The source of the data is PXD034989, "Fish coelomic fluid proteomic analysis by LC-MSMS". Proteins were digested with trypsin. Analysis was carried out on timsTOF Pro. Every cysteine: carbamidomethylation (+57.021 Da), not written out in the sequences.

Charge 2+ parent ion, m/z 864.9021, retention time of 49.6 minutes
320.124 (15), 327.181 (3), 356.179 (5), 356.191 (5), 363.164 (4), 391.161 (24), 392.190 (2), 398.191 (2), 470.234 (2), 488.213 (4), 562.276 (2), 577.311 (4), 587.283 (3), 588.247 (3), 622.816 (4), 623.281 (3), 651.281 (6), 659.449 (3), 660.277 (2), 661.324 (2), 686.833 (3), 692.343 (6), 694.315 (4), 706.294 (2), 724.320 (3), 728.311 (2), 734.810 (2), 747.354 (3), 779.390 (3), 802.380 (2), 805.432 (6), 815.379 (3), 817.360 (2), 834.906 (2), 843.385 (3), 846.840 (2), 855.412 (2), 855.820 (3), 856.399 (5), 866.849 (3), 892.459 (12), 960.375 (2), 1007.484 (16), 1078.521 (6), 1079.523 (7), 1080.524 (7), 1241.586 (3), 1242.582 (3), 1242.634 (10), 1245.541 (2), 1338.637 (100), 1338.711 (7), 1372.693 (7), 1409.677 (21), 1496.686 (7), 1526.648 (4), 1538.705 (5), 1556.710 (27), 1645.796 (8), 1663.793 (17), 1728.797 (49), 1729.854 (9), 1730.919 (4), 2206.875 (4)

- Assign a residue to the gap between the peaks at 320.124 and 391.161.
  The two peaks differ by 71.037; this matches alanine (A), residue mass 71.037.

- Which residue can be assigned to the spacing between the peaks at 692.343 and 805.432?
  The difference is 113.089, which corresponds to leucine or isoleucine (L/I), residue mass 113.084.

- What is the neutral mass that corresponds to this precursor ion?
  1727.790 Da, which is the difference m/z − 1.00728 multiplied by 2.

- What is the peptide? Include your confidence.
  TAM(+15.99)APYADSLDSETLK
Posterior probability: 0.99

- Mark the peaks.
  320.124 [b3]; 391.161 [b4]; 488.213 [b5]; 577.311 [y5]; 587.283 [b6-CH4SO]; 623.281 [a6]; 651.281 [b6]; 692.343 [y6]; 805.432 [y7]; 856.399 [prec-NH3 2+]; 892.459 [y8]; 1007.484 [y9]; 1078.521 [y10]; 1079.523 [y10 13C]; 1080.524 [y10 13C2]; 1241.586 [y11]; 1242.582 [y11 13C]; 1338.637 [y12]; 1409.677 [y13]; 1538.705 [y14-H2O]; 1556.710 [y14]; 1728.797 [prec]

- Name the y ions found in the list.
  y5, y6, y7, y8, y9, y10, y11, y12, y13 and y14.

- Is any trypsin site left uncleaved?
  Count: 0.

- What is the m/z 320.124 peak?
  The peak at m/z 320.124 is the ion b3, which here means the first 3 residues (TAM), charge 1+.